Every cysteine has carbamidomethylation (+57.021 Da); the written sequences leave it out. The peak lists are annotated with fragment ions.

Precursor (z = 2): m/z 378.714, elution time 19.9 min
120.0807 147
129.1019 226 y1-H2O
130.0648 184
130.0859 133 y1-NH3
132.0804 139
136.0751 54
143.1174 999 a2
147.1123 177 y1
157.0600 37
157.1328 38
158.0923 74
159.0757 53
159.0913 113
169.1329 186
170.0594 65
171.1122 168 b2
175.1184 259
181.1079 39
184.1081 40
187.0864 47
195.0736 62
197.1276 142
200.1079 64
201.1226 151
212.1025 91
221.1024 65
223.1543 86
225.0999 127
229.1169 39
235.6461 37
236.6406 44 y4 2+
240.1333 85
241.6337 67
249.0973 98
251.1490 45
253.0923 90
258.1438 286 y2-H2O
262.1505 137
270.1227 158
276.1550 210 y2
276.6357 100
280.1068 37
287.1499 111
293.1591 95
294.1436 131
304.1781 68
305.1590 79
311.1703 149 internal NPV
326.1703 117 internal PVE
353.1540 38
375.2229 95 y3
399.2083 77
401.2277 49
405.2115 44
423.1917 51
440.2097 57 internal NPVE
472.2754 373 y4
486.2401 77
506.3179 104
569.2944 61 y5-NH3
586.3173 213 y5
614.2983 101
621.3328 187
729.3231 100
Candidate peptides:
- GLNPVEK [99%]
Elemental formula: C33H57N9O11
Calculated mass: 755.4178 Da
Explained intensity: 43%
Cleavages seen: 5 of 6
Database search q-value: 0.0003
Protein match: Kinesin-like protein KIF11 (Kif11, Q6P9P6)
Position in protein: 1022-1028
Organism: Mus musculus
Precursor neutral mass: 755.413 Da

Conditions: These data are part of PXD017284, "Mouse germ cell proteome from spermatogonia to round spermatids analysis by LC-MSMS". Material from Mus musculus was analysed. Digestion: trypsin. Which instrument and fragmentation? Q Exactive HF and HCD.